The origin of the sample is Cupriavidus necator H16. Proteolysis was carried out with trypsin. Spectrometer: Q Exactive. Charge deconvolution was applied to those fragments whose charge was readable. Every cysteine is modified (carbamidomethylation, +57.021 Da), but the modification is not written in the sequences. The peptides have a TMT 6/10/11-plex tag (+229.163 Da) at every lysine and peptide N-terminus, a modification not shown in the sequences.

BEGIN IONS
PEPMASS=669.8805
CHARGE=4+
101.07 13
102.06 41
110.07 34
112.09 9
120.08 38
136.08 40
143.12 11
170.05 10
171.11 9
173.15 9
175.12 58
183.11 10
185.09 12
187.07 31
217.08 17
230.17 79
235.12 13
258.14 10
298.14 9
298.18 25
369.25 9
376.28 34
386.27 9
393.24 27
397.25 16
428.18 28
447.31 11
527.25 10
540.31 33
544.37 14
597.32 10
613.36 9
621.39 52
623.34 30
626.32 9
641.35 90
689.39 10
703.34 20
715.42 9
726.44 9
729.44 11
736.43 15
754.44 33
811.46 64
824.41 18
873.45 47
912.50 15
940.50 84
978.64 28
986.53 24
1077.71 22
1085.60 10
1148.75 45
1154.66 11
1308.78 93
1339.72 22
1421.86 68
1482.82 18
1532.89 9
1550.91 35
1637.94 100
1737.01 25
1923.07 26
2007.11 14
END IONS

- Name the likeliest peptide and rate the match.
  YFTIGEVSELCAVKPHVLR
Assignment confidence: almost certain
Runners-up: none

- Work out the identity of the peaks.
  102.06 = imm E; 110.07 = imm H; 112.09 = imm R-NH3; 120.08 = imm F; 136.08 = imm Y; 143.12 = internal IG-CO; 171.11 = internal IG; 175.12 = y1; 187.07 = internal GE; 217.08 = internal SE; 230.17 = whole tag; 235.12 = internal PH; 393.24 = b1; 540.31 = b2; 613.36 = a3; 621.39 = y5; 623.34 = b3-H2O; 641.35 = b3; 726.44 = a4; 736.43 = b4-H2O; 754.44 = b4; 811.46 = b5; 912.50 = a6; 940.50 = b6; 978.64 = y6; 1077.71 = y7; 1148.75 = y8; 1308.78 = y9; 1421.86 = y10; 1532.89 = y11-H2O; 1550.91 = y11; 1637.94 = y12; 1737.01 = y13; 1923.07 = y15

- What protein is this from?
  MerR family transcriptional regulator (H16_A1346, Q0KBY6), residues 19 to 37.

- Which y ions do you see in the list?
  y1, y5, y6, y7, y8, y9, y10, y11, y12, y13 and y15.

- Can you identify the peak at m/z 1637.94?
  What appears at m/z 1637.94 is y12, namely the last 12 residues (SELCAVKPHVLR), charge 1+.